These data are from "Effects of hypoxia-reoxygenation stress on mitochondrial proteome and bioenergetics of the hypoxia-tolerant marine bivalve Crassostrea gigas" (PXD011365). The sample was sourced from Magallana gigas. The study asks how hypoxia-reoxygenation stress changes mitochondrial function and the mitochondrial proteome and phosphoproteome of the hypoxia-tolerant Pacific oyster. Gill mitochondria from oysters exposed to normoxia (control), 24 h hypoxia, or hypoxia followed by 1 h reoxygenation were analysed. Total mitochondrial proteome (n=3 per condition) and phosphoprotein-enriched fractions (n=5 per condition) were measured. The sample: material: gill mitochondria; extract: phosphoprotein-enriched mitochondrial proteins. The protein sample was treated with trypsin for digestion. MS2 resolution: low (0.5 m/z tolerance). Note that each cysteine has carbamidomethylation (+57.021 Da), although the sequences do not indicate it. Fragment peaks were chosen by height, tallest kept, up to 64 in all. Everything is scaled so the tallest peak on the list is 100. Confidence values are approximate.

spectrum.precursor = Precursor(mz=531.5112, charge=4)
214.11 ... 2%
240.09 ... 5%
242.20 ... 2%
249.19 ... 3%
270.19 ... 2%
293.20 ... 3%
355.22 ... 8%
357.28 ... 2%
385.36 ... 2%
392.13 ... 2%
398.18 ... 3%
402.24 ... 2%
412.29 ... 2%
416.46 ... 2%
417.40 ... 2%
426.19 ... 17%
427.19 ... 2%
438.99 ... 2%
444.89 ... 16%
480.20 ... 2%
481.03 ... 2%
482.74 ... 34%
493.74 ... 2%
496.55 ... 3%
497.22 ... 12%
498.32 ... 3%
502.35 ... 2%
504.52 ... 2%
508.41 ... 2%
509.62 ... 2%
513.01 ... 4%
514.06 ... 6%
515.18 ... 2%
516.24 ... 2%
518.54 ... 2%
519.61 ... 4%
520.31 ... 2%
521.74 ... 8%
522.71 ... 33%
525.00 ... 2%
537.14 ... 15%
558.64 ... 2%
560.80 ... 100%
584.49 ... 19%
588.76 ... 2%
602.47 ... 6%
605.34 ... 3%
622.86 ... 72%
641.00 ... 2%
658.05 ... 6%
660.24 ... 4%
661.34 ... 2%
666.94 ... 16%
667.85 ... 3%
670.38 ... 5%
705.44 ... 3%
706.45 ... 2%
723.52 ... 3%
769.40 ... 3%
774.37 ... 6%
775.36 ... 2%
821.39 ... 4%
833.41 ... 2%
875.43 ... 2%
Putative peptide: EQDAAYLESLKADQEKER, probability 0.99
Mods: none
Monoisotopic mass: 2122.0178 Da
Explained intensity: 68%
Bond coverage: 6 of 17
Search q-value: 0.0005
Observed mass: 2122.016 Da
Residues the ladder does not order: E1-Q2, S9-R18
Annotated peaks:
mz,ion
560.80,b10++ or y14+++
622.86,y16+++
482.74,y12+++
584.49,y15+++
426.19,b4-H2O
666.94,y11++
444.89,y11+++
537.14,y13+++
497.22,b5-H2O
355.22,b3-H2O
602.47,y10++
774.37,b7-NH3
240.09,b2-H2O
723.52,y12++
498.32,b5-H2O isotope
775.36,b7-NH3 isotope